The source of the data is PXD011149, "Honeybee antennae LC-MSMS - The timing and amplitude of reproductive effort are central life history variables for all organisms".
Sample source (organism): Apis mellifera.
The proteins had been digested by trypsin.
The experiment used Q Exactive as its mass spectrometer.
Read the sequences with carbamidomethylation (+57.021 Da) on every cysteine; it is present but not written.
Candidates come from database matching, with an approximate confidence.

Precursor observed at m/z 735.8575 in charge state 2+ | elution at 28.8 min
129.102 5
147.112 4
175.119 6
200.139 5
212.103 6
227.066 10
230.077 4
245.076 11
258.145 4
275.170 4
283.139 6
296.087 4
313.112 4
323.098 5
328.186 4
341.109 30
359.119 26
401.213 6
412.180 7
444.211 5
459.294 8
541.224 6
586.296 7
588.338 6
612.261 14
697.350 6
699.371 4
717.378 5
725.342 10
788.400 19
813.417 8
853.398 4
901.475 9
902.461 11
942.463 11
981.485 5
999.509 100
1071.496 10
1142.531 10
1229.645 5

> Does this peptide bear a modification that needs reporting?
No, there is none to report.

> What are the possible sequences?
1) EDNLPNAEEALQK, probability 0.99

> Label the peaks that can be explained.
- 147.112: y1
- 275.170: y2
- 459.294: y4
- 588.338: y5
- 717.378: y6
- 902.461: y8
- 999.509: y9
- 245.076: b2
- 359.119: b3
- 129.102: y1-H2O
- 258.145: y2-NH3
- 699.371: y6-H2O
- 981.485: y9-H2O
- 227.066: b2-H2O
- 341.109: b3-H2O
- 212.103: internal PN
- 230.077: internal DN
- 283.139: internal PNA
- 412.180: internal PNAE
- 541.224: internal PNAEE
- 612.261: internal PNAEEA

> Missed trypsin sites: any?
No missed sites.

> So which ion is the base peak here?
Identity of m/z 999.509: y9 - the last 9 residues (PNAEEALQK), charge 1+.